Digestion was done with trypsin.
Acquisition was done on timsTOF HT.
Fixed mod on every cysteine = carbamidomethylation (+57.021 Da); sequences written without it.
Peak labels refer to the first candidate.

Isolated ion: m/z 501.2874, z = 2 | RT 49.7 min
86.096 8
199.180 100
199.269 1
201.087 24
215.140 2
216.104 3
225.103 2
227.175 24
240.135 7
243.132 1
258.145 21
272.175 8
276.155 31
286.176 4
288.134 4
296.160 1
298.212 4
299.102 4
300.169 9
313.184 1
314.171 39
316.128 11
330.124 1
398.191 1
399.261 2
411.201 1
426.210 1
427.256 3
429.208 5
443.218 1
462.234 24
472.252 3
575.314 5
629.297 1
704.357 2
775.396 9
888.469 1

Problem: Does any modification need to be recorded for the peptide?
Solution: Yes, it bears deamidation on Q4.

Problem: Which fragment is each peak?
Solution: 86.096 immonium L/I, 199.180 a2, 201.087 int(AQ[+0.9840]), 215.140 int(Q[+0.9840]L-CO), 227.175 b2, 243.132 int(Q[+0.9840]L), 258.145 y2-H2O, 272.175 int(LW-CO), 276.155 y2, 288.134 int(WE-CO), 298.212 b3, 300.169 int(LW), 314.171 int(IAQ[+0.9840]), 316.128 int(WE), 399.261 a4, 427.256 b4, 462.234 y3, 575.314 y4, 704.357 y5, 775.396 y6, 888.469 y7

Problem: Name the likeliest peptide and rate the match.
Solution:
* IIAQ[+0.9840]LWEK: 0.99